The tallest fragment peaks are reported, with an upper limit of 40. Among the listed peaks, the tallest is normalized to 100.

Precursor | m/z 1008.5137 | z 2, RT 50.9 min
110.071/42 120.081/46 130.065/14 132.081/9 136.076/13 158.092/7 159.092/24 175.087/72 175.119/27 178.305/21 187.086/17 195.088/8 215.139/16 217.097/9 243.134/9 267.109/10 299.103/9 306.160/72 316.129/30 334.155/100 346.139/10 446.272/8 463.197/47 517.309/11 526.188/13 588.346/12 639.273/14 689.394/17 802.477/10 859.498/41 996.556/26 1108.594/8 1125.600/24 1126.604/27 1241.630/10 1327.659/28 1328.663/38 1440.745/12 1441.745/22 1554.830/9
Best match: FWEIISDEHGLTAAGTLR (prob. 0.99)
Share of listed intensity explained: 73%
Bond coverage: 13 of 17
Protein's organism: Scylla paramamosain
Fragment matches: [(110.071, "immonium H"), (120.081, "immonium F"), (158.092, "y1-17"), (159.092, "immonium W"), (175.119, "y1"), (195.088, "HG internal"), (215.139, "LT internal"), (243.134, "EI internal"), (267.109, "EH internal"), (306.160, "a2"), (316.129, "WE internal"), (334.155, "b2"), (446.272, "y4"), (463.197, "b3"), (517.309, "y5"), (588.346, "y6"), (689.394, "y7"), (802.477, "y8"), (859.498, "y9"), (996.556, "y10"), (1125.600, "y11"), (1126.604, "y11 iso1"), (1327.659, "y13"), (1328.663, "y13 iso1"), (1440.745, "y14")]

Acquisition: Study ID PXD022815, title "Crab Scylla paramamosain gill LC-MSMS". Biological source: Scylla paramamosain. Enzyme used for proteolysis: trypsin. Measured on Orbitrap Fusion Lumos (HCD).